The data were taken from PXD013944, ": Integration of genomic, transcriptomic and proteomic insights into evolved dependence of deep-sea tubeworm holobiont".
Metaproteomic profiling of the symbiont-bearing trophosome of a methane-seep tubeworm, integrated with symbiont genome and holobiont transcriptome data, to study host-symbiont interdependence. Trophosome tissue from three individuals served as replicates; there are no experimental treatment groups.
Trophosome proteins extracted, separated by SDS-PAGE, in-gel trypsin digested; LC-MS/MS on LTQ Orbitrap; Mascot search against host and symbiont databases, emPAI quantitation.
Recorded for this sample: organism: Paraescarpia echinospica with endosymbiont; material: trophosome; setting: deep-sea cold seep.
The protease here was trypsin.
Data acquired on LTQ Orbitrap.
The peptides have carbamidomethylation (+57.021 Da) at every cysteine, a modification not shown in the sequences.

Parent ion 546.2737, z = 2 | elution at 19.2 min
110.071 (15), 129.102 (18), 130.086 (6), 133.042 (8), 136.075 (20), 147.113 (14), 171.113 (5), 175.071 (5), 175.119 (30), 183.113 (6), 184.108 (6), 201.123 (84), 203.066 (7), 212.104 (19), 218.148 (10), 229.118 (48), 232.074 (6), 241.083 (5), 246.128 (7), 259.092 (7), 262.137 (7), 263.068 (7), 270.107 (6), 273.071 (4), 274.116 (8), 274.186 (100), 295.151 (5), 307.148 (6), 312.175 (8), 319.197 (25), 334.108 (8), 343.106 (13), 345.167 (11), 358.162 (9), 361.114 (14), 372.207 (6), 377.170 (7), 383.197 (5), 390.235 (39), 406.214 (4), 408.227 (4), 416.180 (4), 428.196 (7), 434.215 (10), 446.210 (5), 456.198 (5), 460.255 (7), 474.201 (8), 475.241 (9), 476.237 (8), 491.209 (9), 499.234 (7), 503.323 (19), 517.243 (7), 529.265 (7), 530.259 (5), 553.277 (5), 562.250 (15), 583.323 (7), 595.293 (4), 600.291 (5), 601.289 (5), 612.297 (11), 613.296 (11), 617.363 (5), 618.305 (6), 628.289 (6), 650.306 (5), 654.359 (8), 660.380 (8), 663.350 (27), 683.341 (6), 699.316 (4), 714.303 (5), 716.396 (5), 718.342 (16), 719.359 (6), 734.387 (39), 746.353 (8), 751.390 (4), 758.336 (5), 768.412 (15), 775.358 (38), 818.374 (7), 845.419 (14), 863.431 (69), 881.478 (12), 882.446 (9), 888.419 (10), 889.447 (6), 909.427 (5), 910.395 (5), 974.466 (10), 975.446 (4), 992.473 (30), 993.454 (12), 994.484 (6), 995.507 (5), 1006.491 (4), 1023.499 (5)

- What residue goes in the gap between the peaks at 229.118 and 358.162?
  The peaks are 129.044 apart, matching glutamate (E) with residue mass 129.043.

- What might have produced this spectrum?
  VEEACIATAK
Match confidence: 99%
Lower-ranked matches: none in contention

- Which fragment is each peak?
  129.102 y_1-18 | 130.086 y_1-17 | 133.042 immonium C(cam) | 147.113 y_1 | 201.123 a_2 | 218.148 y_2 | 229.118 b_2 | 319.197 y_3 | 358.162 b_3 | 390.235 y_4 | 446.210 internal CIAT | 474.201 internal EACI | 503.323 y_5 | 663.350 y_6 | 734.387 y_7 | 845.419 y_8-18 | 863.431 y_8 | 974.466 y_9-18 | 975.446 y_9-17 | 992.473 y_9

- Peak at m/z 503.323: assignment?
  The signal at m/z 503.323 is annotated y_5: the last 5 residues (IATAK), charge 1+.

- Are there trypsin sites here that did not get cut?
  The peptide contains none.